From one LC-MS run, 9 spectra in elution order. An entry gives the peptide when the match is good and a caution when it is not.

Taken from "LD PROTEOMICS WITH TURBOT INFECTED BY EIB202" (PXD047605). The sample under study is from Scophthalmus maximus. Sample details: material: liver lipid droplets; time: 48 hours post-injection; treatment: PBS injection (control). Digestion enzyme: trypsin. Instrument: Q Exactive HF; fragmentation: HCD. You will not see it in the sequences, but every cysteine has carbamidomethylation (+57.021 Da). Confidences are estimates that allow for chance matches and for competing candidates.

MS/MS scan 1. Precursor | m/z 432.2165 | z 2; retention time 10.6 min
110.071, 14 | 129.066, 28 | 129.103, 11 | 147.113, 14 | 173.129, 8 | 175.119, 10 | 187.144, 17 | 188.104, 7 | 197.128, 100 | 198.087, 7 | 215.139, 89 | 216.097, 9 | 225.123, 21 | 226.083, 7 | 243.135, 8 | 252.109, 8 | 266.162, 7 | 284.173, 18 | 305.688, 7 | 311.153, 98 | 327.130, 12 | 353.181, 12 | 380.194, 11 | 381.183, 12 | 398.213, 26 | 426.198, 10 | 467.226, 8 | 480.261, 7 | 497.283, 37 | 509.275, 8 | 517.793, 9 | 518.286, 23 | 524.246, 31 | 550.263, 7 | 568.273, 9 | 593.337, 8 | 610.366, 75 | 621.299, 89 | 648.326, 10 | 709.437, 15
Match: EIPGYER (uncertain, 55%)
Peak labels:
y1	175.119
a2	215.139
b2-H2O	225.123
b2	243.135
y5^2	311.153
y3	467.226
y4	524.246
y5	621.299
Probable second peptide in the scan: EIQNTVIVNHK (3+), giving y1 147.113, y2 284.173, y3 398.213, y4 497.283, y5 610.366, y6 709.437

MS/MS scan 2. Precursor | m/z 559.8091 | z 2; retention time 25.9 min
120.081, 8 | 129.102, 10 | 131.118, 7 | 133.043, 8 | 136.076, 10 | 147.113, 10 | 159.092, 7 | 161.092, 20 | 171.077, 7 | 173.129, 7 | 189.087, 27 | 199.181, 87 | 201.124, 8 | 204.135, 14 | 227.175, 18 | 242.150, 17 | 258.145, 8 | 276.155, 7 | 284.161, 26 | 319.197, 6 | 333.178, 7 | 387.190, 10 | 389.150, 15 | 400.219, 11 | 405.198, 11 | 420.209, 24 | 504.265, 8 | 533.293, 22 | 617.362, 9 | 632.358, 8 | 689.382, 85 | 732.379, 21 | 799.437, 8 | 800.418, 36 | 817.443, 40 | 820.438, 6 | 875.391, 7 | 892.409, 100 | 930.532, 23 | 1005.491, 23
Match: TSLQGVLSEGK (secure, 99%)
Modifications: none
Chemical formula: C47H83N13O18
Matched intensity: 55%
Peak labels:
y1-H2O	129.102
y1	147.113
a2	161.092
b2-H2O	171.077
int(SL-CO)	173.129
b2	189.087
int(SL)	201.124
y2	204.135
int(LQ)	242.150
y5-H2O^2	258.145
b3-H2O	284.161
y3	333.178
int(LSEG)	387.190
y8-H2O^2	400.219
y4	420.209
y5	533.293
y6	632.358
y7	689.382
y8-H2O	799.437
y8-NH3	800.418
y8	817.443
y9	930.532

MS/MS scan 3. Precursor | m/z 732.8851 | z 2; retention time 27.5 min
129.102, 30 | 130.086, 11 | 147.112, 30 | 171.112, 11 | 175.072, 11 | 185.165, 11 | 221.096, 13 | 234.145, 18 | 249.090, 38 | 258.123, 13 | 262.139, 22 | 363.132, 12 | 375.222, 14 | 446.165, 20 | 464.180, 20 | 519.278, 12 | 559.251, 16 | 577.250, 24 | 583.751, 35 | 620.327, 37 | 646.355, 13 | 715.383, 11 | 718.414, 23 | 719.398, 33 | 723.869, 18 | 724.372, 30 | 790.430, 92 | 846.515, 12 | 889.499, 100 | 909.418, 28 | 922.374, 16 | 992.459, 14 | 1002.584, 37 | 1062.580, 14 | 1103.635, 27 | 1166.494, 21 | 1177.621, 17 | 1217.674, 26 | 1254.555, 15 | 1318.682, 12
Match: SSLDSEKPFVLDK (secure, 99%)
Modifications: none
Chemical formula: C65H105N15O23
Matched intensity: 24%
Peak labels:
y1-H2O	129.102
y1-NH3	130.086
y1	147.112
b2	175.072
y2	262.139
y3	375.222
y6	718.414
precursor-H2O^2	723.869
precursor-NH3^2	724.372
y7	846.515
y9	1062.580
y10	1177.621
Probable second peptide in the scan: M[Oxidation]TNTLVAVTGSEVK (2+), giving b2 249.090, b3 363.132, b4 464.180, y5 519.278, y6 620.327, y7 719.398, y8 790.430, y9 889.499, y10 1002.584, y11 1103.635, y12 1217.674

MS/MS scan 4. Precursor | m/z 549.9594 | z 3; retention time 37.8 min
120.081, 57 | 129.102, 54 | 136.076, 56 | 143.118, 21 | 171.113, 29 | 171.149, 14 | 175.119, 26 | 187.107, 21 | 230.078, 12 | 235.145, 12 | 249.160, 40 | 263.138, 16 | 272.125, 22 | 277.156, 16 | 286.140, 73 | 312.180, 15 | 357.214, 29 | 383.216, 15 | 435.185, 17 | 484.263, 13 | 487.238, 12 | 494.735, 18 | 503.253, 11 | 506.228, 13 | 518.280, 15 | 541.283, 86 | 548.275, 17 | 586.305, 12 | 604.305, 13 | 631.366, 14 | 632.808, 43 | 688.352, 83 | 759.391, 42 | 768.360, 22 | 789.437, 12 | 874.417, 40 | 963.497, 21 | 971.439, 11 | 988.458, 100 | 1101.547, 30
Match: VVQCVVSSSALLEEK (probable, 90%)
Modifications: only the fixed ones
Chemical formula: C70H122N18O25S
Matched intensity: 13%
Peak labels:
y1-H2O	129.102
a2	171.149
b4	487.238
y4	518.280
b5	586.305
y5	631.366
y7	789.437
y9	963.497
Probable second peptide in the scan: LGDVYINDAFGTAHR (3+), giving b2 171.113, y1 175.119, b3 286.140, y2 312.180, y3 383.216, y4 484.263, y5 541.283, b5 548.275, y6 688.352, y7 759.391, y8 874.417, y9 988.458, y10 1101.547

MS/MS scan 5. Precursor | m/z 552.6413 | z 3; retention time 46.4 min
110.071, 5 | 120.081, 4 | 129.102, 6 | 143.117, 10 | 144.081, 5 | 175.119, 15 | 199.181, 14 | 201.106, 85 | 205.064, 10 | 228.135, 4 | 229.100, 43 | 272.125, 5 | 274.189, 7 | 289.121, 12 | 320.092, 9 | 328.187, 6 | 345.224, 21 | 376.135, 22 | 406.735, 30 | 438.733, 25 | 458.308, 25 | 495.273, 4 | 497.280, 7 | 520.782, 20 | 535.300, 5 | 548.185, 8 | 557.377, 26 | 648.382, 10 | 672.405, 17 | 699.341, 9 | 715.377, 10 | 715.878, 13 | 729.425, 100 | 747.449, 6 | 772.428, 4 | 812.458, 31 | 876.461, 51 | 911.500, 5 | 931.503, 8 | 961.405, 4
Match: IIGVDLNPDKFPTAR (uncertain, 60%)
Peak labels:
immonium F	120.081
y1	175.119
a2	199.181
y13^2	715.377
y13^2 13C	715.878
y8	931.503

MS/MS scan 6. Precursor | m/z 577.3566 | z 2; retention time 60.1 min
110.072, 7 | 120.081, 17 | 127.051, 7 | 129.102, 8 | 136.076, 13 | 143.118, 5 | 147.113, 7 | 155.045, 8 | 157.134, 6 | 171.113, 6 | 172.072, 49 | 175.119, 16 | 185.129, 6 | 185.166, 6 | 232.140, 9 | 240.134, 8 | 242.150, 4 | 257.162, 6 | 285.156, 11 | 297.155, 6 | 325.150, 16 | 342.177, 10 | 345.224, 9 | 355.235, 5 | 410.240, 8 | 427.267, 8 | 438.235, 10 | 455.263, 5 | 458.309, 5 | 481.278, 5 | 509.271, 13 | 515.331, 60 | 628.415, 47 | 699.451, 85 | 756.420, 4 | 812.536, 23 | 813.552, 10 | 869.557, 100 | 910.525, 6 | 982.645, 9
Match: GNIGLALGIIGR (secure, 99%)
Modifications: none
Chemical formula: C51H92N16O14
Matched intensity: 83%
Peak labels:
int(IG-CO)	143.118
b2-NH3	155.045
int(LA-CO)	157.134
int(IG)	171.113
b2	172.072
y1	175.119
int(LA)	185.129
y2	232.140
int(GLA)	242.150
a3	257.162
b3	285.156
b4-NH3	325.150
b4	342.177
y3	345.224
int(IGLA)	355.235
a5	427.267
b5-NH3	438.235
b5	455.263
y4	458.309
b6-NH3	509.271
y5	515.331
y6	628.415
y7	699.451
y8	812.536
y9	869.557
y10	982.645

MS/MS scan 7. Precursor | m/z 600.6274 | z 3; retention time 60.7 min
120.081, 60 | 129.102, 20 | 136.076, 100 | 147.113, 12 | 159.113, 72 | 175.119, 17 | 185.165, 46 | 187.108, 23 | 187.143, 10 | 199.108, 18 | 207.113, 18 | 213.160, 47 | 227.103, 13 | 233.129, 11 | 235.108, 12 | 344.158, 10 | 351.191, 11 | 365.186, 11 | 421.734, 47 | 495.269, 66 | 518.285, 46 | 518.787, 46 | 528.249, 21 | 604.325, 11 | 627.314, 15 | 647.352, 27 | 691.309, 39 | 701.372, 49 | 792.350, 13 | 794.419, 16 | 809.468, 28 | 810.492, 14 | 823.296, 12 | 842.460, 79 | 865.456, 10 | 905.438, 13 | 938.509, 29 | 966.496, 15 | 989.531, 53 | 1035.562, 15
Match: SVPTYFAETLYYAM[Oxidation]K (probable, 90%)
Modifications: oxidation on M14
Chemical formula: C85H122N16O25S
Matched intensity: 33%
Peak labels:
immonium F	120.081
y1-H2O	129.102
immonium Y	136.076
y1	147.113
a2	159.113
b2	187.108
y3	365.186
y4	528.249
y5-CH4SO	627.314
y5	691.309
y7	905.438

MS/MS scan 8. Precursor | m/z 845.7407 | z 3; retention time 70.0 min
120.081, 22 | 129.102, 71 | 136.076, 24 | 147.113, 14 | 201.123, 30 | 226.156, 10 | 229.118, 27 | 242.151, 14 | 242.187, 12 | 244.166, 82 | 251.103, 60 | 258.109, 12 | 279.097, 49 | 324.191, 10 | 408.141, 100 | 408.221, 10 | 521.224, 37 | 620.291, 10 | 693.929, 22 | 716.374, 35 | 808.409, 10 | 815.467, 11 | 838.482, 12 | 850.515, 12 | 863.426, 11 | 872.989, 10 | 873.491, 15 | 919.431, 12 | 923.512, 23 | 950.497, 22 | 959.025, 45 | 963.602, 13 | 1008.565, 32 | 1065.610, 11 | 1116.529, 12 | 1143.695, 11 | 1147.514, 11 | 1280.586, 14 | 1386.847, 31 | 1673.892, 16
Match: EVLQEVLDTDLSNESFPFSTHK (probable, 90%)
Modifications: none
Chemical formula: C112H171N27O40
Matched intensity: 25%
Peak labels:
immonium F	120.081
y1-H2O	129.102
y1	147.113
a2	201.123
b2	229.118
b3-H2O	324.191
y6	716.374
y7	863.426
y16^2	919.431
y11	1280.586

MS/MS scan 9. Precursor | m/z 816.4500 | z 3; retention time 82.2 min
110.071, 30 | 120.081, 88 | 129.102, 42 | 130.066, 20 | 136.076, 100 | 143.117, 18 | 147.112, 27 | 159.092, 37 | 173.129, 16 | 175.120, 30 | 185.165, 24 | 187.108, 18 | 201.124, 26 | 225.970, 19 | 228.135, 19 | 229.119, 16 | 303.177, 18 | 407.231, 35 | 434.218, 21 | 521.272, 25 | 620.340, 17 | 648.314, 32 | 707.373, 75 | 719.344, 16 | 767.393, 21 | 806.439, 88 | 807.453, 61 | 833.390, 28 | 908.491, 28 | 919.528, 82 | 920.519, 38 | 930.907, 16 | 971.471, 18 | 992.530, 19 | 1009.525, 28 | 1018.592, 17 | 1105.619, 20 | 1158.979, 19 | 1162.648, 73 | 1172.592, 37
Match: FKENLIYTYIGSVLVSVNPYK (secure, 99%)
Modifications: none
Chemical formula: C117H179N25O32
Matched intensity: 60%
Peak labels:
immonium F	120.081
y1-H2O	129.102
immonium Y	136.076
y1	147.112
int(SV)	187.108
int(NL)	228.135
y3	407.231
y4	521.272
y5	620.340
y6	707.373
y7	806.439
b7	908.491
y8	919.528
b8	1009.525
y9	1018.592
y10	1105.619
y11	1162.648
b9	1172.592